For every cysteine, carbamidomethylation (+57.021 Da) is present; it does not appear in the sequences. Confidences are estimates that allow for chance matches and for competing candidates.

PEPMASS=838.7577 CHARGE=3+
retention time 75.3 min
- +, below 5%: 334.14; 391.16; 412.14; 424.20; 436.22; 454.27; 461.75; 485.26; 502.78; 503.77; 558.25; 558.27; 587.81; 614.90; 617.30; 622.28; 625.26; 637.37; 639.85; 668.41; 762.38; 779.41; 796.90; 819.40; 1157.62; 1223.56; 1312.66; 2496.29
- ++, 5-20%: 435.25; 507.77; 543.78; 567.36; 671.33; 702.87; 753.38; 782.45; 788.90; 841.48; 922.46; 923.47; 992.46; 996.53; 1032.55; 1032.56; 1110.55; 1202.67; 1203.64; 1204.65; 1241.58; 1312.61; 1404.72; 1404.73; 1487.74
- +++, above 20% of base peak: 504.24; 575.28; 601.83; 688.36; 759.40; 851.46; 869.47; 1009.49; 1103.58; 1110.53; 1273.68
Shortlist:
1) RLPSLTNSYAVAMTSYALANENK: confident, 99%
PTMs: none | Elemental formula: C109H176N30O36S | Calculated mass: 2513.2584 Da | Mass error: -2.8 ppm | Source protein: Complement C3-like (LOC116042833, A0A8C9X1I5)
Marked peaks: y4 (504.24) | y5 +A (575.28) | y6 +L (688.36) | y7 +A (759.40) | y8 +Y (922.46) | y9 +S (1009.49) | y10 +T (1110.55) | y11 +M (1241.58) | y12 +A (1312.61) | b4 (454.27) | b5 +L (567.36) | b6 +T (668.41) | b7 +N (782.45) | b8 +S (869.47) | b8(2+) (435.25) | b9 +Y (1032.55) | b10 +A (1103.58) | b11(2+) +V (601.83) | b12 +A (1273.68) | b13 +M (1404.73) | b13(2+) (702.87) | b14(2+) +T (753.38) | b15(2+) +S (796.90) | y5-NH3 (558.25) | y6-NH3 (671.33) | y9-NH3 (992.46) | y11-H2O (1223.56) | b8-H2O (851.46) | b9-H2O(2+) (507.77) | b10-NH3(2+) (543.78) | b14-H2O (1487.74) | a8 (841.48)

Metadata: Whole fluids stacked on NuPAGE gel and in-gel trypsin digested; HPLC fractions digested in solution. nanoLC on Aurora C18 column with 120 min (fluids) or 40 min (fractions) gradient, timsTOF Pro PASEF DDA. Enzyme: trypsin. Instrument for these spectra: timsTOF Pro.